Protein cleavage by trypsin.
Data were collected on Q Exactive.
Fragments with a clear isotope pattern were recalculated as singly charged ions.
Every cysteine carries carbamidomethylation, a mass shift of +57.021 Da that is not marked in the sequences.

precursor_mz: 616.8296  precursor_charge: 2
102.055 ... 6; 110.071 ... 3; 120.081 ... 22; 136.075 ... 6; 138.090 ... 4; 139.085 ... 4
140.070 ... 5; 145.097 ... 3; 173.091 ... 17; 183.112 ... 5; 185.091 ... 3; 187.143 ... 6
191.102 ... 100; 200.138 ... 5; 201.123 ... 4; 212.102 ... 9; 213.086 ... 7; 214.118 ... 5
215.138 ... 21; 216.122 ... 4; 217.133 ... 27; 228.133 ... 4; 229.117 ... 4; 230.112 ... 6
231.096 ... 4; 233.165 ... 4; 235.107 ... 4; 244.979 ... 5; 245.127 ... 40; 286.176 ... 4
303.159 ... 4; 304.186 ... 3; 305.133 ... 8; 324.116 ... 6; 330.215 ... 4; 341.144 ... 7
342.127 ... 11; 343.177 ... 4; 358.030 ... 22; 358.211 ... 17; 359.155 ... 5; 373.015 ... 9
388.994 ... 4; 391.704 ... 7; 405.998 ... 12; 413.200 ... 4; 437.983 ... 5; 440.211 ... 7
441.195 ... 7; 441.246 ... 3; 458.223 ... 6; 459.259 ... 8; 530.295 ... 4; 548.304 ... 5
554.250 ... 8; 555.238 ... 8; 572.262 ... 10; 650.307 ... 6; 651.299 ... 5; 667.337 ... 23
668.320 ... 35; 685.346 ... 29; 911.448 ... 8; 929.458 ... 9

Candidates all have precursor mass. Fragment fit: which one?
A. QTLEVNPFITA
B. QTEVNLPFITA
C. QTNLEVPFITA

B = QTEVNLPFITA.

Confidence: 99%
Identified fragments: immonium E = 102.055 | immonium F = 120.081 | y2-H2O = 173.091 | int(IT-CO) = 187.143 | y2 = 191.102 | int(NL-CO) = 200.138 | int(EV-CO) = 201.123 | b2-H2O = 212.102 | b2-NH3 = 213.086 | int(VN) = 214.118 | int(IT) = 215.138 | int(PF-CO) = 217.133 | int(NL) = 228.133 | int(EV) = 229.117 | b2 = 230.112 | int(TE) = 231.096 | int(PF) = 245.127 | y3-H2O = 286.176 | y3 = 304.186 | b3-H2O = 341.144 | b3-NH3 = 342.127 | int(LPF) = 358.211 | b3 = 359.155 | b4-H2O = 440.211 | b4-NH3 = 441.195 | b4 = 458.223 | int(PFIT) = 459.259 | y5-H2O = 530.295 | y5 = 548.304 | b5-H2O = 554.250 | b5-NH3 = 555.238 | b5 = 572.262 | b6-H2O = 667.337 | b6-NH3 = 668.320 | b6 = 685.346 | b8-H2O = 911.448 | b8 = 929.458